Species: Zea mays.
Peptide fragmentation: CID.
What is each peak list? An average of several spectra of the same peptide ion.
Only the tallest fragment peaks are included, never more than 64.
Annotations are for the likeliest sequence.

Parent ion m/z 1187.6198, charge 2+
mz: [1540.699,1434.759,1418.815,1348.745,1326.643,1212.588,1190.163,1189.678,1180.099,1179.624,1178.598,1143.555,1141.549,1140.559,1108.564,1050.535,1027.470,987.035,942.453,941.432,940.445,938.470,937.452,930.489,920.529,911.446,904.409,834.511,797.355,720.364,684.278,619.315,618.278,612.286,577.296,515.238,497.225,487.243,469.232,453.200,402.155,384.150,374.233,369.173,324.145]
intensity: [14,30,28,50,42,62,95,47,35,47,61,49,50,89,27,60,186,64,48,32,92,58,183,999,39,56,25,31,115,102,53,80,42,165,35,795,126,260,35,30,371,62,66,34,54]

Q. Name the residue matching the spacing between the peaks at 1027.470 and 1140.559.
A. The spacing of 113.089 matches leucine or isoleucine (L/I), whose residue mass is 113.084.

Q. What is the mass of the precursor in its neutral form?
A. 2373.225 Da, found by subtracting 1.00728 from the m/z and multiplying the difference by 2.

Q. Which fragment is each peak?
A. 930.489 y18^2+, 515.238 b5, 402.155 b4, 487.243 a5, 1027.470 y10, 937.452 b9, 612.286 b6, 497.225 b5-H2O, 720.364 y7, 940.445 y9, 1140.559 y11, 619.315 y6, 374.233 y4, 987.035 y19^2+, 384.150 b4-H2O, 1178.598 prec-H2O^2+, 1050.535 b10, 938.470 b9 M+1, 1141.549 y11 M+1, 941.432 y9 M+1, 1434.759 b14, 1108.564 y21^2+

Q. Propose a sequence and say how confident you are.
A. SAQDIPPEVILAISGYTNMAGVK
P(correct): 99%
Other contenders: none